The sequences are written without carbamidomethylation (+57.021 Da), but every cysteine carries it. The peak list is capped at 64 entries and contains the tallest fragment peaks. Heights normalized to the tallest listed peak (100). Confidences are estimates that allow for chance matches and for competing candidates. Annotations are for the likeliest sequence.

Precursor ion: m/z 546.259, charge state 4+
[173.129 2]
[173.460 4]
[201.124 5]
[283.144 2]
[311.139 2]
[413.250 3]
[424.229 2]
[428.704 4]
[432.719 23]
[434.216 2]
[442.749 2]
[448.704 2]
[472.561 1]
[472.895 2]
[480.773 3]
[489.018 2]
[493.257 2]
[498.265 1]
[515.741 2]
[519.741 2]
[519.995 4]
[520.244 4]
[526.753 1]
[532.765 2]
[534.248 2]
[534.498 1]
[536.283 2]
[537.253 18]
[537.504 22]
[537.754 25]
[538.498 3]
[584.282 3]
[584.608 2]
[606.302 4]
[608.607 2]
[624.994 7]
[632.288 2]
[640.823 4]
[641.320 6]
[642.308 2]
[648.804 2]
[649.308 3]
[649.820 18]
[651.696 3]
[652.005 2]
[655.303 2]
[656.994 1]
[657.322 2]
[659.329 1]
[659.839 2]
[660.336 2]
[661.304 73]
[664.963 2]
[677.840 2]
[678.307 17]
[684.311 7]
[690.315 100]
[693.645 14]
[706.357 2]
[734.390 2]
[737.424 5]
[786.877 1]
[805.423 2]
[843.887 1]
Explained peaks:
m/z 734.39: y6
m/z 805.42: y7 +A
m/z 532.77: y9++ +MQ
m/z 606.30: y10++ +F
m/z 649.82: y11++ +S
m/z 706.36: y12++ +I
m/z 843.89: y14++ +DC
m/z 608.61: y15+++ +H
m/z 632.29: y16+++ +A
m/z 661.30: y17+++ +S
m/z 690.32: y18+++ +S
m/z 201.12: b2 +IS
m/z 660.34: y5-NH3
m/z 173.13: a2
Putative IDs:
  ISSAHDCISFMQAGCELKK, confident
Calculated mass: 2181.0017 Da; Intensity explained: 48%; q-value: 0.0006; From protein: Inactive phospholipase C-like protein 1 (Plcl1, Q3USB7); Neutral mass: 2181.007 Da

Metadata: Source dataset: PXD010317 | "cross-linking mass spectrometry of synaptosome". The sample derives from Mus musculus. The sample: run type: fraction series; strain: C57BL/6; material: cerebellum; extract: synaptosome fraction; treatment: DSSO cross-linking; fraction: SCX fraction 18. Peptides were produced with trypsin as the protease. Instrument: LTQ Orbitrap Elite, CID.